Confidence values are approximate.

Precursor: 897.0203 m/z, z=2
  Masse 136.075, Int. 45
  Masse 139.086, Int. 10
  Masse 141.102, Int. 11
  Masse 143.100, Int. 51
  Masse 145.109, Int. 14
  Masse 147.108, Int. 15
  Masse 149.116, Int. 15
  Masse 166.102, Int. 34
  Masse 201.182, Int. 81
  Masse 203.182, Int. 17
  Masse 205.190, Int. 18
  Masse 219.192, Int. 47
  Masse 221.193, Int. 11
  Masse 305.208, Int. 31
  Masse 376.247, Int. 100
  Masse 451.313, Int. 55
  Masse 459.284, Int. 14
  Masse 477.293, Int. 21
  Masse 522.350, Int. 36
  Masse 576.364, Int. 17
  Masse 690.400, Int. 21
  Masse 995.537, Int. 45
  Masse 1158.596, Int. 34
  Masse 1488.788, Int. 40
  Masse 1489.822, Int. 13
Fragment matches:
136.08	imm(Y)
305.21	cleaved tag
376.25	b1
451.31	y1
459.28	b2-18
477.29	b2
522.35	y2
576.36	b3
690.40	b4
995.54	b7
1158.60	b8
First choice: [+304.2054]-ATVNTFGYIAK[+304.2054], 99%
Modifications: an iTRAQ 8-plex tag on the N-terminus and an iTRAQ 8-plex tag on K11
Elemental formula: C69[13C]14H133N19[15N]2O22
Precursor mass error: -4.7 ppm
Explained intensity: 52%
Bonds covered: 8 of 10
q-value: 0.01
Measured neutral mass: 1792.026 Da
Order taken from the database: T5-G7

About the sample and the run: The proteins were cleaved with trypsin. Note that the instrument was Q Exactive.